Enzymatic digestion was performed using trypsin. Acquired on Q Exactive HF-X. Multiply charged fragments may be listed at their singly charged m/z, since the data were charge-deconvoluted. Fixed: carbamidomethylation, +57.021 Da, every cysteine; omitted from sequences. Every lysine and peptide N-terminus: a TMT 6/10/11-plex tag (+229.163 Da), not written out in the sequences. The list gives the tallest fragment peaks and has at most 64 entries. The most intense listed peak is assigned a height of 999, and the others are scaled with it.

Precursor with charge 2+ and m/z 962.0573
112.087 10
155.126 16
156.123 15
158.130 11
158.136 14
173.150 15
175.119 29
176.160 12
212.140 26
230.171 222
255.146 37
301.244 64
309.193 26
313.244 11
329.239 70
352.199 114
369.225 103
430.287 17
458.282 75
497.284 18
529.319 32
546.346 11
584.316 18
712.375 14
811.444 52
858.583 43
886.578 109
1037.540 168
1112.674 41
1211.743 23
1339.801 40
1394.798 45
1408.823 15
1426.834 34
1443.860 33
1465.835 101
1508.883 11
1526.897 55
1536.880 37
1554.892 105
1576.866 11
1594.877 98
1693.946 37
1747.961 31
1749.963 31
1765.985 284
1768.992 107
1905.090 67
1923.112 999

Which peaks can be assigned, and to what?
mz,ion
112.087,Imm-R-NH3
175.119,y1
230.171,tag ion
255.146,y2-NH3
301.244,a1
329.239,b1
352.199,y3-NH3
369.225,y3
430.287,a2
458.282,b2
497.284,y4
529.319,b3
584.316,y5
712.375,y6
811.444,y7
858.583,a4
886.578,b4
1037.540,y9
1112.674,b6
1211.743,b7
1339.801,b8
1394.798,y10
1408.823,b9-H2O
1426.834,b9
1465.835,y11
1526.897,a10
1536.880,b10-H2O
1554.892,b10
1576.866,y12-H2O
1594.877,y12
1923.112,prec

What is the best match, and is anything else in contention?
VEAKPEVQSQPPR [very high, 99%]

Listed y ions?
y1, y3, y4, y5, y6, y7, y9, y10, y11 and y12.

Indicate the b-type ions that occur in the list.
b1, b2, b3, b4, b6, b7, b8, b9 and b10.

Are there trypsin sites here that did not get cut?
Missed cleavages: none.

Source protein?
Ras GTPase-activating protein-binding protein 2 (G3BP2, Q9UN86), residues 278 to 290.